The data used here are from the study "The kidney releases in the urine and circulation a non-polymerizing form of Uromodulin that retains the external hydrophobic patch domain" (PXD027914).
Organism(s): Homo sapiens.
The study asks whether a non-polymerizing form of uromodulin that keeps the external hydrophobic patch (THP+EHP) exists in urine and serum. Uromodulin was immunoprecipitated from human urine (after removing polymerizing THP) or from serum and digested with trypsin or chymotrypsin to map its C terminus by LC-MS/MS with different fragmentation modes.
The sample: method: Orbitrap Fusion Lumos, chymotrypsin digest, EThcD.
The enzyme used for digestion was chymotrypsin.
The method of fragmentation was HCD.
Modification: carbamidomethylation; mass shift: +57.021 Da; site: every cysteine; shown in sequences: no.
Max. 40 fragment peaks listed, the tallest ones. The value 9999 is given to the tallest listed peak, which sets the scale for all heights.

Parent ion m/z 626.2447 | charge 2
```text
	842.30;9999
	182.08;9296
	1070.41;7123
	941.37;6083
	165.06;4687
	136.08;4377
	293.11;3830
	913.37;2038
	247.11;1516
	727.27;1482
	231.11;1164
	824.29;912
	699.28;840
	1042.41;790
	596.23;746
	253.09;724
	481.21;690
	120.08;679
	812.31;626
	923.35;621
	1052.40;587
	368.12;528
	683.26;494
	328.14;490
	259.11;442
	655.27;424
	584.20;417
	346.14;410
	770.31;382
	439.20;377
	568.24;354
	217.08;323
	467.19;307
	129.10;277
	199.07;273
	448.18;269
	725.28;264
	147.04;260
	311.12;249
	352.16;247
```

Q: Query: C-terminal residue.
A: Y (tyrosine).

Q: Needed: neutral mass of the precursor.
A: 1250.475 Da, found by subtracting 1.00728 from the m/z and multiplying the difference by 2.

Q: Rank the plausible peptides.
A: (-17.03)-QFSEDHDVEY
Chance of being right: 99%

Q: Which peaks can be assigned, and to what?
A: 120.08: immonium F; 136.08: immonium Y; 182.08: y1; 199.07: internal-SE-H2O; 217.08: internal-SE; 231.11: a2; 253.09: internal-DH; 259.11: b2; 293.11: y2-H2O; 311.12: y2; 346.14: b3; 352.16: internal-HDV; 368.12: internal-DHD; 467.19: internal-DHDV; 481.21: internal-HDVE; 699.28: a6; 727.27: b6; 824.29: b7-H2O; 842.30: b7; 913.37: a8; 923.35: b8-H2O; 941.37: b8; 1042.41: a9; 1052.40: b9-H2O; 1070.41: b9